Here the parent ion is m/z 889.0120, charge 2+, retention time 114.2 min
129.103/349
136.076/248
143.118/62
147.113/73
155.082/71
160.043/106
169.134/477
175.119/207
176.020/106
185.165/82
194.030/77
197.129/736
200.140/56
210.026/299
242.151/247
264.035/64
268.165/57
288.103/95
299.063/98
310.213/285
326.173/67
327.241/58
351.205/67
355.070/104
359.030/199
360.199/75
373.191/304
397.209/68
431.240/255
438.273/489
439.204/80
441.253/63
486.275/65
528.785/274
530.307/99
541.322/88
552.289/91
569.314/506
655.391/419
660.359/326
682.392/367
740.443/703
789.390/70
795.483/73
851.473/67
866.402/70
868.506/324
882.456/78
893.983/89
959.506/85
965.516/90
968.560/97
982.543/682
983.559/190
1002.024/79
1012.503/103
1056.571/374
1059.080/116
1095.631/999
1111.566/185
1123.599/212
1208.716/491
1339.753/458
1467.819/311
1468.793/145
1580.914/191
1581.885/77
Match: PVLQMILNQPIVAANR
Match confidence: 0.99
Molecular formula: C79H137N23O21S
Calculated mass: 1776.0080 Da
Error: +0.8 ppm
Cleavages seen: 12 of 15
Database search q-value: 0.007
Measured neutral mass: 1776.009 Da
Stretches of unproven order: P1-V2, P10-I11, A14-N15
Fragment annotation:
- a2, 169.134
- y1, 175.119
- b2, 197.129
- int LQ, 242.151
- b3, 310.213
- y3, 360.199
- int LQM, 373.191
- y4, 431.240
- b4, 438.273
- int LQMI, 486.275
- y5, 530.307
- a5, 541.322
- b5-NH3, 552.289
- b5, 569.314
- b6, 682.392
- y7, 740.443
- b7, 795.483
- y8-NH3, 851.473
- y8, 868.506
- y9-NH3, 965.516
- y9, 982.543
- y10, 1095.631
- y11, 1208.716
- y12, 1339.753
- y13, 1467.819
- y14, 1580.914

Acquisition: The proteins were cleaved with trypsin. Instrument of acquisition: Q Exactive.